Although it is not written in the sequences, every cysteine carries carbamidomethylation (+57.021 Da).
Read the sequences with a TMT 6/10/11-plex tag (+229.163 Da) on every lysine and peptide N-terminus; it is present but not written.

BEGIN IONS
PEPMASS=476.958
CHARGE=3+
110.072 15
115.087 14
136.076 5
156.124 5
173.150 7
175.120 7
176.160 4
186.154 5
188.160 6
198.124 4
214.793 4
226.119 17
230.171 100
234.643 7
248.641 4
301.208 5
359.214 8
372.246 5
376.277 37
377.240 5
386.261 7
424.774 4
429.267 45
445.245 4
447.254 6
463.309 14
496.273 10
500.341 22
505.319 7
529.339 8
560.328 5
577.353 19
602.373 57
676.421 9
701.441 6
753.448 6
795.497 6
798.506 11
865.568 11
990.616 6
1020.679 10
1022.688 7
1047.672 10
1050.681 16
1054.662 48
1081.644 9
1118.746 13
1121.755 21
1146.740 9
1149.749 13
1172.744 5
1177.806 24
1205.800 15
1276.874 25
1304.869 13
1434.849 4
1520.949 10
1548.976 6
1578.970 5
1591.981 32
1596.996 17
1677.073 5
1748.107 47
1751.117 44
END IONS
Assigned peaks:
ion	m/z
y1 +K	376.277
y2 +S	463.309
y3 +N	577.353
y4 +V	676.421
b1 +A	301.208
b2 +A	372.246
b3 +G	429.267
b6 +VPQ	753.448
y3-NH3	560.328
tag ion	230.171
Best hit: AAGVPQVNSK (confident, 99%)
Elemental formula: C57[13C]8H111N15[15N]2O18 | Calculated mass: 1427.8502 Da | Cleavages seen: 7 of 9 | Source protein: Neurabin-2 (PPP1R9B, Q96SB3) | Protein positions: 233-242 | Taxon: Homo sapiens | Neutral mass: 1427.852 Da | Stretches of unproven order: V4-Q6

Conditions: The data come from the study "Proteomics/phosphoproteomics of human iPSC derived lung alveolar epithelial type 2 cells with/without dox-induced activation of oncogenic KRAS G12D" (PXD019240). The biological source of the sample is Homo sapiens. Sample details: strain: iPSC line with NKX2-1 GFP and SFTPC tdTomato reporters; material: iPSC-derived alveolar epithelial type 2 cells; genotype: doxycycline-inducible KRAS G12D in AAVS1; extract: whole proteome; tmt mix: doxycycline vs vehicle. Digest: trypsin. Recorded on Q Exactive HF-X. These are deconvoluted peaks, so an ion of higher charge, the precursor included, can appear at its 1+ m/z.